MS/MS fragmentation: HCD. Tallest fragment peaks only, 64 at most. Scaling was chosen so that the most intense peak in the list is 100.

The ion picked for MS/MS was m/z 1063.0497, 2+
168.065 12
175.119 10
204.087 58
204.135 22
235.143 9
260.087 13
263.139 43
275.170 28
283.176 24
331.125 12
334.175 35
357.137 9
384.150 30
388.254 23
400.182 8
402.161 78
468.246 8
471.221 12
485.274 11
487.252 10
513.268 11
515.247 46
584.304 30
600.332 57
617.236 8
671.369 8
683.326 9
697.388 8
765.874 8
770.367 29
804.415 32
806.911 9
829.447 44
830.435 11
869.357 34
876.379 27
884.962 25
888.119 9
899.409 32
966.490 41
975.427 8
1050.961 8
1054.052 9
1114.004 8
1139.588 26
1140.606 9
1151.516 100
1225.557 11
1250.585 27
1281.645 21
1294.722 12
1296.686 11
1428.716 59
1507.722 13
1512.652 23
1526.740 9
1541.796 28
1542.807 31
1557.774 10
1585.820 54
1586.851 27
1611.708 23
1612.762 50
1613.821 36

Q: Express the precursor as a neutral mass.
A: First m/z − 1.00728, then × 2: 2124.085 Da.

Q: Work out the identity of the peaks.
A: 204.14 -> y2 +GK, 275.17 -> y3 +A, 388.25 -> y4 +I, 600.33 -> y6 +PD, 671.37 -> y7 +A, 829.45 -> y9 +GT, 966.49 -> y10 +H, 1281.65 -> y13 +ESV, 1428.72 -> y14 +F, 1541.80 -> y15 +I, 806.91 -> y16^2 +A, 884.96 -> y18^2 +GV, 513.27 -> b6, 584.30 -> b7 +A, 697.39 -> b8 +I, 485.27 -> y5-H2O, 1054.05 -> parent-H2O^2, 1542.81 -> y15 13C

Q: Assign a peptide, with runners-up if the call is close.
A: IGAN(deam)GVAIFESVHGTAPDIAGK
Reliability: 0.99
Further peaks fit a co-eluting peptide: SGDAAIVDM(ox)VPGKPMC(cam)VESF [z=2] - 260.09 -> b3, 331.13 -> b4, 402.16 -> b5, 515.25 -> b6, 869.36 -> y7, 876.38 -> b9, 1151.52 -> y10, 1250.59 -> y11, 1512.65 -> y13